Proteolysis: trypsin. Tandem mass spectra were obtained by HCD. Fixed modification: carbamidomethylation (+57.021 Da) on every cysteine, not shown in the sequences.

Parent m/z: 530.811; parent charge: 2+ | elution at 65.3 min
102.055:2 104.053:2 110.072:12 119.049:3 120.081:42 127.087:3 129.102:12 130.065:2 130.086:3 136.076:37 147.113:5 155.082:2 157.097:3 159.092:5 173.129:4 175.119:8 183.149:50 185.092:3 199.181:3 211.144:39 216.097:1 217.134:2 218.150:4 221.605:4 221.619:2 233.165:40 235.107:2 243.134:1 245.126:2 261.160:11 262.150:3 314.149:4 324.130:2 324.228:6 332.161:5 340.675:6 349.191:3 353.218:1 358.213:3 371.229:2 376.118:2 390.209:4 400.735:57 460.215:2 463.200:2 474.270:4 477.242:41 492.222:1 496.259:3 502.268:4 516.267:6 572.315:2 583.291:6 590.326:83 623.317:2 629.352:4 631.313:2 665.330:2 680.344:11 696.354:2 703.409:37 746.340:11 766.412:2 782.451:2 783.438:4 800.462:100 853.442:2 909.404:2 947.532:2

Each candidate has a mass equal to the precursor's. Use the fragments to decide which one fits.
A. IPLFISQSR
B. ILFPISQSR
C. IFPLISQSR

The answer is C, IFPLISQSR.

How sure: very strong, 99%
Fragment ions: 120.081 imm(F), 175.119 y1, 183.149 internal-PL-28, 211.144 internal-PL, 216.097 internal-SQ, 233.165 a2, 245.126 y2-17, 261.160 b2, 262.150 y2, 324.228 internal-PLI, 358.213 b3, 390.209 y3, 400.735 y7^2+, 460.215 y4-17, 474.270 y8^2+, 477.242 y4, 572.315 y5-18, 590.326 y5, 703.409 y6, 782.451 b7-17, 783.438 y7-17, 800.462 y7, 947.532 y8